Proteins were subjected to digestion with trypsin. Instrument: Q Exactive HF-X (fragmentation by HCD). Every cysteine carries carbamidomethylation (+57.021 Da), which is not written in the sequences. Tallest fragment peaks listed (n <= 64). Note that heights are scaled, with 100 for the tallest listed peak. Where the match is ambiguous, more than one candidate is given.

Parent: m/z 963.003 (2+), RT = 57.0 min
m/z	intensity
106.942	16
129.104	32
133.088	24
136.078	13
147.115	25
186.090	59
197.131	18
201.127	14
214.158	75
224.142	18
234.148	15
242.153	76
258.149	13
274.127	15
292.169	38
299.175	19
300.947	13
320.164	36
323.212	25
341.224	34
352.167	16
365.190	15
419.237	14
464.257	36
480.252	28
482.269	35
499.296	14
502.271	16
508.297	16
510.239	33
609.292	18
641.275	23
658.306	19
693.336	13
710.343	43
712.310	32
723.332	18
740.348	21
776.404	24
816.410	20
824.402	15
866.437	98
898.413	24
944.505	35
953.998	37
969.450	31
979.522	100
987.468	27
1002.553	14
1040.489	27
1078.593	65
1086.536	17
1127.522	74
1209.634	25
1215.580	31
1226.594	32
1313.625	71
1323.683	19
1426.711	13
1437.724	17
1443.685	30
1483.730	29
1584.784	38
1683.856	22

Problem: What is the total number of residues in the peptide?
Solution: Peptide length = 19 residues.

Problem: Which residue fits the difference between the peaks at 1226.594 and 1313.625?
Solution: A residue mass of 87.032, that of serine (S), matches the observed gap of 87.031.

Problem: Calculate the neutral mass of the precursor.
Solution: 1923.991 Da, calculated as (m/z − 1.00728) × 2.

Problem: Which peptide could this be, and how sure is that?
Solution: QIVTGLSVSAASVSEMMSK
Est. probability: 99%

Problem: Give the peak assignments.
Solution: 129.104 y1-H2O; 147.115 y1; 214.158 a2; 224.142 b2-H2O; 234.148 y2; 242.153 b2; 258.149 internal VTG; 323.212 b3-H2O; 341.224 b3; 365.190 y3; 482.269 b5-NH3; 499.296 b5; 712.310 y6; 898.413 y8; 953.998 prec-H2O^2; 969.450 y9; 1040.489 y10; 1127.522 y11; 1226.594 y12; 1313.625 y13; 1426.711 y14; 1483.730 y15; 1584.784 y16; 1683.856 y17

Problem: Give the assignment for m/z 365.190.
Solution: Assignment for m/z 365.190: y3, i.e. the last 3 residues (MSK), charge 1+.

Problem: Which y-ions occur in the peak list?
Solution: y1, y2, y3, y6, y8, y9, y10, y11, y12, y13, y14, y15, y16 and y17.

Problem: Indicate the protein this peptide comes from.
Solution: Manganese transport regulator (CKN69_12375, A0A2R8A1G0, Carnobacterium divergens), residues 26 to 44; it is shared, with other genes numbering 1.

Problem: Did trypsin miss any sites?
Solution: None were missed.